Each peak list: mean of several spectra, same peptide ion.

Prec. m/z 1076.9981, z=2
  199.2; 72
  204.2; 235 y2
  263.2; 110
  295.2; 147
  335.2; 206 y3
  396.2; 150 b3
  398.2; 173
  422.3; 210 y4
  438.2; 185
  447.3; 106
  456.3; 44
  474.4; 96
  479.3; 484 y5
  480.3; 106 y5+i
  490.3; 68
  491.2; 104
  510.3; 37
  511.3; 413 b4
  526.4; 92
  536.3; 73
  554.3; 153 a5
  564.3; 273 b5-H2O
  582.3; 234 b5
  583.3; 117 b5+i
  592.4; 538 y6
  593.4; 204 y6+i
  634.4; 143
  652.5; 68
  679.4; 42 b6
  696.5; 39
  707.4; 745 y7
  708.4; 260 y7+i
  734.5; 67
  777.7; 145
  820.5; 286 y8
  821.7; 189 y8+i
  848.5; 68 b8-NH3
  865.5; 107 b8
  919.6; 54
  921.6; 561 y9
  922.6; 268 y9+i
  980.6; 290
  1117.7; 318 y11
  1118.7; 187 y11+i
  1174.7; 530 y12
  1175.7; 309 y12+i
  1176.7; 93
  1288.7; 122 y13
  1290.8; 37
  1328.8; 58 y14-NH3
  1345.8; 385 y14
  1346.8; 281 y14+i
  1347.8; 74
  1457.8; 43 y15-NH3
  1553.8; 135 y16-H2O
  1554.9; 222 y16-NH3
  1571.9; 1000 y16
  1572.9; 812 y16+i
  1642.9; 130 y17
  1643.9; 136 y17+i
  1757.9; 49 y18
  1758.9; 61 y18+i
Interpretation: TM(+15.99)FDAPEGNGPVTIDLGSMGK
Probability: 0.99
Modifications: oxidation on M2
Explained intensity: 82%

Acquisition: The sample analysed here came from Zea mays. Ions fragmented via HCD. Fragment tolerance: 0.5 m/z.